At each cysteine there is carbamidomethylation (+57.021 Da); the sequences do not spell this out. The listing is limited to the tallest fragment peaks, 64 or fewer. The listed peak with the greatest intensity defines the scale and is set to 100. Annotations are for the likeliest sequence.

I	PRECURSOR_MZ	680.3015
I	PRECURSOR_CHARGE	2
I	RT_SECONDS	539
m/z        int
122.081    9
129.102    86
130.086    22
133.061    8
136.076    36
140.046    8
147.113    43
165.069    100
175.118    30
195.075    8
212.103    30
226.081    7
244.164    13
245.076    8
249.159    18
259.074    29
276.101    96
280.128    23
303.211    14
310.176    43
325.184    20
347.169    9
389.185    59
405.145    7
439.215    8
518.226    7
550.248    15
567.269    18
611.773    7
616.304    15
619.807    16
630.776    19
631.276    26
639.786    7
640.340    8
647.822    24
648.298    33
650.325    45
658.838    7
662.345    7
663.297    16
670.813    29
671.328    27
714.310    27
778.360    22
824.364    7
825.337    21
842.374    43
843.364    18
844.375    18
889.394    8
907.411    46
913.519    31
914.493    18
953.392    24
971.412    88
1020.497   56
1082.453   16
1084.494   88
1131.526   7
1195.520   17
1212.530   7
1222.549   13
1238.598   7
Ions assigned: {"129.102": "y1-H2O", "130.086": "y1-NH3", "136.076": "Y immonium", "147.113": "y1", "212.103": "b2-CH4SO", "259.074": "b2-NH3", "276.101": "b2", "310.176": "y2", "325.184": "b3-CH4SO", "389.185": "b3", "405.145": "internal EQM[Oxidation]", "439.215": "y3", "518.226": "b4", "550.248": "y4-NH3", "567.269": "y4", "648.298": "parent-CH4SO^2+", "714.310": "y5", "824.364": "y6-H2O", "825.337": "y6-NH3", "842.374": "y6", "907.411": "y7-CH4SO", "953.392": "y7-H2O", "971.412": "y7", "1020.497": "y8-CH4SO", "1084.494": "y8", "1195.520": "y9-NH3"}
Peptide: M[Oxidation]QLEQM[Oxidation]QEYK (near certain)
Mods: oxidation on M1 and oxidation on M6; Calculated monoisotopic mass: 1358.5846 Da; Precursor mass error: +2.8 ppm; From protein: Dynactin subunit 1 (dctn1, A0A2B4SRE5); Protein positions: 224-233; Precursor neutral mass: 1358.588 Da; Order taken from the database: M1-Q2

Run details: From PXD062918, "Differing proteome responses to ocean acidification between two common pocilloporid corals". The sample was prepared from Stylophora pistillata. The study asks how two pocilloporid corals, Stylophora pistillata and Pocillopora damicornis, adjust their proteomes to ocean acidification. Colonies were kept for about two months in seawater at control (~480 ppm), moderate (~940 ppm) or high (~2800 ppm) pCO2, and whole-body tissue was analysed by label-free quantitative proteomics with three or more replicates per species and treatment. Experimental condition: material: whole body tissue; treatment: seawater pCO2 ~940 ppm; time: 62 days; medium: seawater at 28 C; method: Q Exactive HF, label-free. The digesting enzyme was trypsin. The method of fragmentation was HCD.